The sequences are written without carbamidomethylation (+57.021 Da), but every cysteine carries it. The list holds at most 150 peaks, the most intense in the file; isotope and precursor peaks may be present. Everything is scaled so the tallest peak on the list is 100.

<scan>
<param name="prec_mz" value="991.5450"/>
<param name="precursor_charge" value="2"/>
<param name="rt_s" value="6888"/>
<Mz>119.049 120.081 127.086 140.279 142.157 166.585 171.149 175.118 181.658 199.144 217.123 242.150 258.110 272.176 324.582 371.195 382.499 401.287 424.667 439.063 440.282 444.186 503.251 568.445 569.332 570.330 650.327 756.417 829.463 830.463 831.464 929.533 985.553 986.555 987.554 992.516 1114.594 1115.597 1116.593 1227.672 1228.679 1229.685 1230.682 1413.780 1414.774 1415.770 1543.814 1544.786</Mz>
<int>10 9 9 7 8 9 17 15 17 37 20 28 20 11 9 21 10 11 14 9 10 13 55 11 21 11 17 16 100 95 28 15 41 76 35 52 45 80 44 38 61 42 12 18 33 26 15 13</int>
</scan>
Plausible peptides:
* VVIQEWIEGVPMAEIIR, almost certain, 99%
Calculated mass: 1981.0707 Da; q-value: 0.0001; Neutral mass: 1981.075 Da; Residues the ladder does not order: I3-Q4, G9-V10, P11-E14
Assignments: 171.15 a2; 175.12 y1; 199.14 b2; 371.20 internal IQE; 401.29 y3; 440.28 b4; 444.19 internal QEW; 569.33 b5; 570.33 b5 M+1; 829.46 y7; 830.46 y7 M+1; 831.46 y7 M+2; 985.55 y9; 1114.59 y10; 1227.67 y11; 1413.78 y12

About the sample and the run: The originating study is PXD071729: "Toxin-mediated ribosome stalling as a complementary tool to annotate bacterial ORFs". The sample originates from Mycobacterium tuberculosis H37Rv. The digestion used trypsin. What were the spectra measured on? Orbitrap Eclipse.